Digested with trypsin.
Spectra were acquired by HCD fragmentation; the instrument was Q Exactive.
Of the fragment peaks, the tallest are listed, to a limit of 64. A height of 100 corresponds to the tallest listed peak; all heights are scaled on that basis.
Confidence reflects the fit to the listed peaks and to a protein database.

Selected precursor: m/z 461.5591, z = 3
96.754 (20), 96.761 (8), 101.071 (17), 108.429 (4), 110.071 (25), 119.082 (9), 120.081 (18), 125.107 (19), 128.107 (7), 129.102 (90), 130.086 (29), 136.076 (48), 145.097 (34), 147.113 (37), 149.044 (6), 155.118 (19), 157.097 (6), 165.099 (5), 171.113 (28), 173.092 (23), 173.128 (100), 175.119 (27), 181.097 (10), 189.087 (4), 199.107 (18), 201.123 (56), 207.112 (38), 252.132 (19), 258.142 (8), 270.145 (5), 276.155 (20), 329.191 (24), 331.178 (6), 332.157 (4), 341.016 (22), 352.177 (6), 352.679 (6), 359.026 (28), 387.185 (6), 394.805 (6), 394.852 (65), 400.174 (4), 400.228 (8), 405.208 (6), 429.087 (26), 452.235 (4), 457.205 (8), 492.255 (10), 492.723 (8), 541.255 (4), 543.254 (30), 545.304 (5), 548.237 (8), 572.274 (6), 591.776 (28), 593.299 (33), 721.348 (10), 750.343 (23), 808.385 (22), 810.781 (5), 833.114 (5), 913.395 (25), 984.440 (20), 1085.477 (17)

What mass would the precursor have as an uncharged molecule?
With 1.00728 as the proton mass, (m/z − 1.00728) × 3 = 1381.655 Da.

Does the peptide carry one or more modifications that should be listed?
Yes, this peptide carries carbamidomethylation on C8.

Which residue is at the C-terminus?
K, that is, lysine.

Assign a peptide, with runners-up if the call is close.
LSPTAYGC(cam)KEEK
Confidence in the match: almost certain, 99%

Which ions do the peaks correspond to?
147.11 is y1; 276.16 is y2; 750.34 is y6; 913.40 is y7; 457.21 is y7(2+); 984.44 is y8; 492.72 is y8(2+); 1085.48 is y9; 543.25 is y9(2+); 591.78 is y10(2+); 394.85 is y10(3+); 201.12 is b2; 129.10 is y1-18; 130.09 is y1-17; 258.14 is y2-18; 387.19 is y3-18; 173.13 is a2; 252.13 is int. PTA-18; 270.15 is int. PTA; 136.08 is immonium Y